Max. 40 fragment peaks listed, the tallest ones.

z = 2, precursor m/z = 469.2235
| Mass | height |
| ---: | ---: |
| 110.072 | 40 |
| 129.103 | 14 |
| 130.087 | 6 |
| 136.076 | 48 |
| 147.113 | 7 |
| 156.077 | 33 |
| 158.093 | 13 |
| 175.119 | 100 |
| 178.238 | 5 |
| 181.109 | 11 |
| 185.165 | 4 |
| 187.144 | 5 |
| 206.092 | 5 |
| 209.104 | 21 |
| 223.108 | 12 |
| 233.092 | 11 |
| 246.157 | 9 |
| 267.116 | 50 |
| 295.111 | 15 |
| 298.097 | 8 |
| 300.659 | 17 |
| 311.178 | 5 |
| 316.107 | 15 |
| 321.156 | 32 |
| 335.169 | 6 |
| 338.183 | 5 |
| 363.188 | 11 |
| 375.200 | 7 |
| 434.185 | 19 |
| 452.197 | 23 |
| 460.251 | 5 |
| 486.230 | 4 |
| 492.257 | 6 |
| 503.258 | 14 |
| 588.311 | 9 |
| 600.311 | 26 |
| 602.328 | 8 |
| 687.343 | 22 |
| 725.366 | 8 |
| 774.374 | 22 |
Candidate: YSSPQEAR
Conf.: 99%
PTMs: none; Calculated monoisotopic mass: 936.4301 Da; Share of listed intensity explained: 46%; Bonds covered: 7 of 7; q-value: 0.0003; Measured neutral mass: 936.432 Da; Order not fixed by the main ion series: none
Peak identities: y1 at 175.119, y2 at 246.157, y3 at 375.200, y4 at 503.258, y5 at 600.311, y5²⁺ at 300.659, y6 at 687.343, y7 at 774.374, y1-NH3 at 158.093, y4-NH3 at 486.230, y6-H2O²⁺ at 335.169, b2-H2O at 233.092, a2 at 223.108, Y immonium at 136.076

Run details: Organism: Moorella thermoacetica ATCC 39073. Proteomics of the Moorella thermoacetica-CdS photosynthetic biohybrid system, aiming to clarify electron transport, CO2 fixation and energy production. Cleavage enzyme: trypsin. The instrument in this experiment was Orbitrap Fusion Lumos; ions were fragmented by HCD.